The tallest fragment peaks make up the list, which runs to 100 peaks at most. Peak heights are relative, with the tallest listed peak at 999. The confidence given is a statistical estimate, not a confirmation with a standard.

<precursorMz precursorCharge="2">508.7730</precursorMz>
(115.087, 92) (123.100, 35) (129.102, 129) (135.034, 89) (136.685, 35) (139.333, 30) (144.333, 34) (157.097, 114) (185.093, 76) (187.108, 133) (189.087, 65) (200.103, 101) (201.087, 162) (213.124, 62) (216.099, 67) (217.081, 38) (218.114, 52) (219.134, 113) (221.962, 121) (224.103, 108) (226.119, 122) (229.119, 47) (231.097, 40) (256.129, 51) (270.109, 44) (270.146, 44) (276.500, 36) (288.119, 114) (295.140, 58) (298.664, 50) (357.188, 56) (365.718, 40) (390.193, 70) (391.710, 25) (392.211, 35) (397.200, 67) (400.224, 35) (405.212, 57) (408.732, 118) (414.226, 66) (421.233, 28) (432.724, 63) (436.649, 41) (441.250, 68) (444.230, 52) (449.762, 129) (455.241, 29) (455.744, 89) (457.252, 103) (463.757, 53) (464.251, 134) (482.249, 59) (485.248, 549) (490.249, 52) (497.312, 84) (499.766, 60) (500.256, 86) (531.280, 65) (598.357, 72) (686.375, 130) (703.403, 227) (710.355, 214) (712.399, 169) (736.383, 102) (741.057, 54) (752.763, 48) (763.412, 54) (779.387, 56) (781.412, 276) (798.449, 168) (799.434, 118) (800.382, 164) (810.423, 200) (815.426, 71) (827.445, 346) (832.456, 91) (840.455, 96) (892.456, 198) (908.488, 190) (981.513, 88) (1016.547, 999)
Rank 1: SPAKLTNSQA, probability 99%
PTMs: none
Elemental formula: C42H73N13O16
Error: +1.6 ppm
Share of listed intensity explained: 35%
Protein match: WD repeat-containing protein 81 (WDR81, Q562E7)
Residues: 249-258
Protein's organism: Homo sapiens
Precursor neutral mass: 1015.531 Da
Residues whose order the peaks leave open: S1-P2, K4-L5
Identified fragments:
- 1016.547: prec
- 781.412: b8-H2O
- 712.399: b7
- 201.087: y2-NH3
- 464.251: b9++
- 799.434: b8
- 288.119: y3-NH3
- 157.097: a2
- 200.103: y2-H2O
- 832.456: y8
- 455.744: b9-NH3++
- 500.256: prec-NH3++
- 497.312: b5
- 185.093: b2
- 598.357: b6
- 815.426: y8-NH3
- 499.766: prec-H2O++
- 218.114: y2
- 256.129: b3
- 400.224: b8++
- 455.241: b9-H2O++
- 391.710: b8-NH3++

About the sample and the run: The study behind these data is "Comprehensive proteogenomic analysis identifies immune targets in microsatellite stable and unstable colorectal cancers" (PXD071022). This one is from Homo sapiens. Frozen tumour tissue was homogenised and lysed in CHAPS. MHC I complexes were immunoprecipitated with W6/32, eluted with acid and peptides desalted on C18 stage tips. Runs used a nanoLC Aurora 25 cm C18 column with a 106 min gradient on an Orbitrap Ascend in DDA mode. The sample: material: primary tumor tissue (large intestine); clinical group: mucinous adenocarcinoma; extract: HLA class I peptides (W6/32 immunoprecipitation). These are peptides measured without any protease digest. Recorded on Orbitrap Ascend.